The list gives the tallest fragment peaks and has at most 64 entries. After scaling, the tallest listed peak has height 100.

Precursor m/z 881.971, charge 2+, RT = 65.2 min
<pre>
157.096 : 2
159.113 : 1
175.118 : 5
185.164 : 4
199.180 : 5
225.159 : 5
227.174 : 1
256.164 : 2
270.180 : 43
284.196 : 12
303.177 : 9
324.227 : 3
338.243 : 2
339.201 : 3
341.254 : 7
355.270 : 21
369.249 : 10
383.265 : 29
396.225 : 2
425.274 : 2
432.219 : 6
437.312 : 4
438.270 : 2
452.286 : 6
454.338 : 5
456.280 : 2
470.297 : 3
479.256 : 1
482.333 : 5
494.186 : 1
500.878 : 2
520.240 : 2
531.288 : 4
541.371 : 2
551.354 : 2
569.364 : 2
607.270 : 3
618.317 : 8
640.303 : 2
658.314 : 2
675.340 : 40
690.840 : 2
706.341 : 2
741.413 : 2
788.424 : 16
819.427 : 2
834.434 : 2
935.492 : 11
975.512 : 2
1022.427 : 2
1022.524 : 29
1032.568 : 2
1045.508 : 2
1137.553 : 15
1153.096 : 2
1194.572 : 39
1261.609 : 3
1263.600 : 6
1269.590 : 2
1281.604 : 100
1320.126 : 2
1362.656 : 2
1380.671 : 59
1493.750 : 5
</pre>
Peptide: VGLIVSGDSFIGSVEQR 99%
PTMs: none
Cleavages seen: 15 of 16
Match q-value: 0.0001
Protein match: 5'-methylthioadenosine/S-adenosylhomocysteine nucleosidase (mtnN, Q99TQ0)
Location: 141-157
Protein's organism: Staphylococcus aureus
Precursor neutral mass: 1761.927 Da
Annotation:
y12 1281.604
y13 1380.671
b3 270.180
y6 675.340
y11 1194.572
b4 383.265
y9 1022.524
a4 355.270
y7 788.424
y10 1137.553
int. GLI 284.196
y8 935.492
y2 303.177
y5 618.317
y3 432.219
y12-H2O 1263.600
y1 175.118
b5 482.333
y14 1493.750
int. LI-CO 199.180
a5 454.338
y4 531.288
b8 741.413
b6-H2O 551.354
b10 975.512
y13-H2O 1362.656
y13 2+ 690.840
y6-NH3 658.314
b6 569.364
b2 157.096
a6 541.371
int. LI 227.174

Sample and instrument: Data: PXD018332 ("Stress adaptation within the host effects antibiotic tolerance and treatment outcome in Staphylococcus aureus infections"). The sample under study is from Staphylococcus aureus. The peptides come from proteins digested with trypsin. Data were collected on Q Exactive.